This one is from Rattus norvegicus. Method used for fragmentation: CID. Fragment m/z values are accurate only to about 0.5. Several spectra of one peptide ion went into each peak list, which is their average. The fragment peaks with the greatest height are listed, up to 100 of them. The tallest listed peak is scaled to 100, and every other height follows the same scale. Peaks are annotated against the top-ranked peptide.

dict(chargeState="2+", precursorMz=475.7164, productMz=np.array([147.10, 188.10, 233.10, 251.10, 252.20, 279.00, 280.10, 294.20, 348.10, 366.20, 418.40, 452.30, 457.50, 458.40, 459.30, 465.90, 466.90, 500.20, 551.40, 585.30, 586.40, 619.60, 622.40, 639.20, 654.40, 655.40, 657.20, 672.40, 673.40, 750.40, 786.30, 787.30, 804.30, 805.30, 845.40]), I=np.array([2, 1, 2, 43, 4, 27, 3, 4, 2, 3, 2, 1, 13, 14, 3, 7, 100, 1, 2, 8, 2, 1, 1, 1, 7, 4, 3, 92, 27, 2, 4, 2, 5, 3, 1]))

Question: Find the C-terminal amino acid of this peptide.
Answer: Lysine (K)

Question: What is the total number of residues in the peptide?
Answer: Length: 7 residues.

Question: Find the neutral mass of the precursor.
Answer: 949.418 Da, i.e. (m/z − 1.00728) × 2.

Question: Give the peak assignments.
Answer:
| m/z | ion |
|---|---|
| 147.10 | y1 |
| 251.10 | a2 |
| 279.00 | b2 |
| 294.20 | y2 |
| 348.10 | b3-H2O |
| 366.20 | b3 |
| 466.90 | precursor-H2O 2+ |
| 585.30 | y4 |
| 586.40 | y4 isotope |
| 639.20 | b5-H2O |
| 654.40 | y5-H2O |
| 657.20 | b5 |
| 672.40 | y5 |
| 673.40 | y5 isotope |
| 786.30 | b6-H2O |
| 804.30 | b6 |
| 805.30 | b6 isotope |

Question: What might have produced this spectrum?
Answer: DYSQYFK (very high)

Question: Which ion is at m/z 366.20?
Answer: Identity of m/z 366.20: b3 - the first 3 residues (DYS), charge 1+.